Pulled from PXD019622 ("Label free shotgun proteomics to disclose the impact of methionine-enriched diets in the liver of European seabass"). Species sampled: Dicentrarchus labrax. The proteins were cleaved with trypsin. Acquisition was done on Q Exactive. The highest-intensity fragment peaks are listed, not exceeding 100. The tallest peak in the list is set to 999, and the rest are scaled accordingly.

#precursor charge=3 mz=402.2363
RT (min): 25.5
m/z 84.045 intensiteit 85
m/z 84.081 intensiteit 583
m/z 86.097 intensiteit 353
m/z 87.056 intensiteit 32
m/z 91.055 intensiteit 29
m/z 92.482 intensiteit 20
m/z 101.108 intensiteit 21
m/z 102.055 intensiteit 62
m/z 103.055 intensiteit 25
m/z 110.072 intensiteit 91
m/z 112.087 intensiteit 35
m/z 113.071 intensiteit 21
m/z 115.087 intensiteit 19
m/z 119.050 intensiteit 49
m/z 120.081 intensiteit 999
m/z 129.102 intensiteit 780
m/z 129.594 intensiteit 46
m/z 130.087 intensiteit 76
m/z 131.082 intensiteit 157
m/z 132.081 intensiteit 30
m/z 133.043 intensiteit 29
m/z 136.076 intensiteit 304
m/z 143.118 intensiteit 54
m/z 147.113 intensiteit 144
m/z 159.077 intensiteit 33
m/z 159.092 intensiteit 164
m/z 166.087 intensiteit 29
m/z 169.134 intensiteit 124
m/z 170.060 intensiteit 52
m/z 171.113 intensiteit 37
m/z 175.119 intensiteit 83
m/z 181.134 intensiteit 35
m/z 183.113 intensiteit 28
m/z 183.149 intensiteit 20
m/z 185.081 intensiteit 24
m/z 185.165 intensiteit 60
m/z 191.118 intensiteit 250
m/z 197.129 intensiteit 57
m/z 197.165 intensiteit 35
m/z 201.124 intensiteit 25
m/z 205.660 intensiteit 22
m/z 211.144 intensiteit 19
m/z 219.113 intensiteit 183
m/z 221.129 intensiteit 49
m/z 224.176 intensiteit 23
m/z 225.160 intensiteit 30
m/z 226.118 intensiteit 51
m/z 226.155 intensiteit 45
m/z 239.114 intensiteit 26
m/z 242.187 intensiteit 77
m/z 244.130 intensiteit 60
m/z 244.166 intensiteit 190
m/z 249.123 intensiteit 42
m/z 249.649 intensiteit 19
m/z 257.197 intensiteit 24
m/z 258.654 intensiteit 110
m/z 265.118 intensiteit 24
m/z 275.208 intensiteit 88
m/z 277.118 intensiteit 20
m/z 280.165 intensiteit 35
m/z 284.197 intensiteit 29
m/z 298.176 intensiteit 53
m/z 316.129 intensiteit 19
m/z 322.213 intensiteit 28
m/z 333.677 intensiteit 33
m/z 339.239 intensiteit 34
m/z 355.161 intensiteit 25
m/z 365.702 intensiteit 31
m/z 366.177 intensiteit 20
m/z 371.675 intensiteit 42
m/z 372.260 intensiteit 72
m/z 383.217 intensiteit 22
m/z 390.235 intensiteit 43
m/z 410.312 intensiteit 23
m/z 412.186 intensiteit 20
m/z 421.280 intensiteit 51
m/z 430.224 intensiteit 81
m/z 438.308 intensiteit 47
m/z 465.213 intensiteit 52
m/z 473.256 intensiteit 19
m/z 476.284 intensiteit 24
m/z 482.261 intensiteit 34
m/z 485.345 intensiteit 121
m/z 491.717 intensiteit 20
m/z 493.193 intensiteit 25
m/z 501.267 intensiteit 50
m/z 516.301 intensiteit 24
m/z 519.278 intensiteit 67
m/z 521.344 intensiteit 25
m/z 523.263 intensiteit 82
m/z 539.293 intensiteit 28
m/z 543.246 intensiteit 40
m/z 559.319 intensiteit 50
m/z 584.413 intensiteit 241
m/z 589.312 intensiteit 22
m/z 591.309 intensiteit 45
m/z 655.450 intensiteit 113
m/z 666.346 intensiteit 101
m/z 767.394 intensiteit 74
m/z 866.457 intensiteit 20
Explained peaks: [(147.113, "y1 +K"), (275.208, "y2 +K"), (390.235, "y3 +D"), (519.278, "y4 +E"), (666.346, "y5 +F"), (333.677, "y5^2"), (767.394, "y6 +T"), (866.457, "y7 +V"), (482.261, "y8^2 +P"), (242.187, "b2 +KL"), (339.239, "b3 +P"), (438.308, "b4 +V"), (129.102, "y1-H2O"), (130.087, "y1-NH3"), (257.197, "y2-H2O"), (129.594, "y2-NH3^2"), (501.267, "y4-H2O"), (473.256, "y8-H2O^2"), (224.176, "b2-H2O"), (225.160, "b2-NH3"), (322.213, "b3-NH3"), (421.280, "b4-NH3"), (211.144, "b4-NH3^2"), (521.344, "b5-H2O"), (101.108, "a1"), (410.312, "a4"), (280.165, "int(PVT-H2O)"), (298.176, "int(PVT)"), (493.193, "int(TFED)"), (84.045, "immonium E-H2O"), (84.081, "immonium K-NH3"), (86.097, "immonium L/I"), (102.055, "immonium E"), (120.081, "immonium F")]
Best candidate: KLPVTFEDKK - almost certain
Molecular formula: C56H93N13O16
Error: +0.6 ppm
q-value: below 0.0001
Organism: Dicentrarchus labrax
Order not fixed by the main ion series: K1-L2